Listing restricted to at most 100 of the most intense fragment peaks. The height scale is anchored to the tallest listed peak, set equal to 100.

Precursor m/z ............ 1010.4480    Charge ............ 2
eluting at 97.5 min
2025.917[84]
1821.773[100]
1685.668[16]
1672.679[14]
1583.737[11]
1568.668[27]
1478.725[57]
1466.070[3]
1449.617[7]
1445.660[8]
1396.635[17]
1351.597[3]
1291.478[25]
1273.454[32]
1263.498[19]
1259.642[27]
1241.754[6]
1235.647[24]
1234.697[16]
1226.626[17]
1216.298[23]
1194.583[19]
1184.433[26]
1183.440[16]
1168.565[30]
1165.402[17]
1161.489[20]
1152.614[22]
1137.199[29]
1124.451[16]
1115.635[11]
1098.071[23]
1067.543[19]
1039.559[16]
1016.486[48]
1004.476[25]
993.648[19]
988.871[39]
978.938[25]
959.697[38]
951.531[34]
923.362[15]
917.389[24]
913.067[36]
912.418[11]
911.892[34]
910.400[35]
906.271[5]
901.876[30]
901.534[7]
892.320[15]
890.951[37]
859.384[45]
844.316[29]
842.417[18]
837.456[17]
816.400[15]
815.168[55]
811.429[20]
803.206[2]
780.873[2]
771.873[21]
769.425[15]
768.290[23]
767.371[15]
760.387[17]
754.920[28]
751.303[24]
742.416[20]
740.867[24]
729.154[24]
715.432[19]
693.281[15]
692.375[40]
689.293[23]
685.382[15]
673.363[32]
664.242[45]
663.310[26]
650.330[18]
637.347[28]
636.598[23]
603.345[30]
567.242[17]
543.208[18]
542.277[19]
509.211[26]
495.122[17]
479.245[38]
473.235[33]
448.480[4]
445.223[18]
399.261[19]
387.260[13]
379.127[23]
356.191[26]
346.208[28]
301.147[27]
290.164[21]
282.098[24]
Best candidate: SIFDDDM(+15.99)DDIFSSGIQAK
Estimated probability: 90%
Bond coverage: 6 of 17
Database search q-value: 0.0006
Protein: WASH complex subunit 2A (WASHC2A, Q641Q2)
Protein's organism: Homo sapiens
Order not fixed by the main ion series: S1-I2, M7-I10, F11-S12, S13-I15, Q16-K18
Fragment ions: [(910.40, "y16++"), (673.36, "y7-NH3"), (603.35, "y6"), (901.88, "y16-NH3++"), (346.21, "y3"), (837.46, "y8"), (1183.44, "b10"), (693.28, "b6"), (1672.68, "y15")]

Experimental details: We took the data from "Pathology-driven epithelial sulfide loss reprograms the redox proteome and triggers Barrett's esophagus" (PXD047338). The sample was prepared from Homo sapiens. The proteins had been digested by trypsin. Source instrument: timsTOF Pro 2.